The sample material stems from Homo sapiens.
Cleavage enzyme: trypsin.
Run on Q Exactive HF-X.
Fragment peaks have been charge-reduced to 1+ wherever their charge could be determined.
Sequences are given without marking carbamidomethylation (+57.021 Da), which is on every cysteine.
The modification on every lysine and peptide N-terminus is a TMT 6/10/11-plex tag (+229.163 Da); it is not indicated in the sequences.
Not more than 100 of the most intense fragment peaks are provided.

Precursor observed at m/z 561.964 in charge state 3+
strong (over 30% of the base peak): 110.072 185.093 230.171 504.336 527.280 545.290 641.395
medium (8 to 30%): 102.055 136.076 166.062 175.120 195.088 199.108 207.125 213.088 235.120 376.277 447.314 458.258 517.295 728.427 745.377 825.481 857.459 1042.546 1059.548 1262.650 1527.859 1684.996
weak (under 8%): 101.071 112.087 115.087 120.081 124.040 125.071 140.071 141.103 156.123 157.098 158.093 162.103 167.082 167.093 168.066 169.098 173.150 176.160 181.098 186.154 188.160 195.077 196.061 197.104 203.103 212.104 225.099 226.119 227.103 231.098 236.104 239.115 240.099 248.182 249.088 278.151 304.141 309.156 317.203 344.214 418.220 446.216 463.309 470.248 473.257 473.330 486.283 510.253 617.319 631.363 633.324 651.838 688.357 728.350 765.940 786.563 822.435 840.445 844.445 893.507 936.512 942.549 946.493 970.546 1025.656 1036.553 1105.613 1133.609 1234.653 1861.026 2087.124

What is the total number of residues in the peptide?
14 amino acid residues.

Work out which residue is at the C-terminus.
That is arginine (R).

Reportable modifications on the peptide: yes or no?
No modifications to list.

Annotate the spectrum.
175.120 -> y1; 470.248 -> y4; 617.319 -> y5; 688.357 -> y6; 745.377 -> y7; 844.445 -> y8; 1042.546 -> y10; 344.214 -> b1; 458.258 -> b2; 545.290 -> b3; 840.445 -> b6; 158.093 -> y1-NH3; 728.350 -> y7-NH3; 527.280 -> b3-H2O; 822.435 -> b6-H2O; 517.295 -> a3; 110.072 -> imm(H); 112.087 -> imm(R-NH3); 120.081 -> imm(F); 230.171 -> intact tag

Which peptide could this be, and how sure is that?
NNSPPTVGAFGHTR
Match probability: 99%
Other contenders: nothing close

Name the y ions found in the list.
y1, y4, y5, y6, y7, y8 and y10.

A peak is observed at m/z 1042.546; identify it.
What appears at m/z 1042.546 is y10, namely the last 10 residues (PTVGAFGHTR), charge 1+.